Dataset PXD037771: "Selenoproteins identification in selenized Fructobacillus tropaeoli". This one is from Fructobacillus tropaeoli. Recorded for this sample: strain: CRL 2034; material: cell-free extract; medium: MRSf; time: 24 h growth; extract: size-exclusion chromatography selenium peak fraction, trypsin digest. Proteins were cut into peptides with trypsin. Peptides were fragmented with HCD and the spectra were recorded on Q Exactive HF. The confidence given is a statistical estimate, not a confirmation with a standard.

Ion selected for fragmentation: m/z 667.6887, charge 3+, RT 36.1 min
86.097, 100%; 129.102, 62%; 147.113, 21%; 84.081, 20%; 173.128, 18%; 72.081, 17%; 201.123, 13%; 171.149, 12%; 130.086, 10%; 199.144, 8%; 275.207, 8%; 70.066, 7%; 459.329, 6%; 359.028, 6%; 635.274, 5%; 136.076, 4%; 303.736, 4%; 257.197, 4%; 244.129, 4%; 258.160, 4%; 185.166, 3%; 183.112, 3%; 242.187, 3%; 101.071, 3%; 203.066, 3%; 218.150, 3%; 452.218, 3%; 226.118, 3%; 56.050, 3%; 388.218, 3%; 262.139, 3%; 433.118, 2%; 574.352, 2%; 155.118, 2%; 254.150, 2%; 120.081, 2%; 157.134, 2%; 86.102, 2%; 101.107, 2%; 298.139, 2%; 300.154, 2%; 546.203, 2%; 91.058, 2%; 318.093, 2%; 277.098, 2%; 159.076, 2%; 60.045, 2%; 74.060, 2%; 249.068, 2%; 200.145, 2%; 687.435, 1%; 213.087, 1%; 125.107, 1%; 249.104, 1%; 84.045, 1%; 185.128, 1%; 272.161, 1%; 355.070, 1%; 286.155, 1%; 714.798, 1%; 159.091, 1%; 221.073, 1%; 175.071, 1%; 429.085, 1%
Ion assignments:
y1 +K 147.113
y1++ 74.060
y2 +K 275.207
y4 +AL 459.329
y5 +D 574.352
y6 +L 687.435
b2 +LS 201.123
b5 +DDD 546.203
y1-H2O 129.102
y1-NH3 130.086
y2-H2O 257.197
b2-H2O 183.112
b3-H2O 298.139
a2 173.128
internal-AL-CO 157.134
internal-SD-CO 175.071
internal-AL 185.128
internal-SD 203.066
internal-LK 242.187
internal-DK 244.129
internal-DAL 300.154
internal-SDD 318.093
internal-SDDD 433.118
immonium S 60.045
immonium P 70.066
immonium Q-NH3 84.045
immonium K-NH3 84.081
immonium L/I 86.097
immonium Q 101.071
immonium K 101.107
Interpretation: LSDDDKKPTQDALDALKK (confidence 90%)
Modifications: none
Precursor mass error: +0.8 ppm
Source protein: Chaperone protein DnaK (dnaK, A0ABN9YJH5)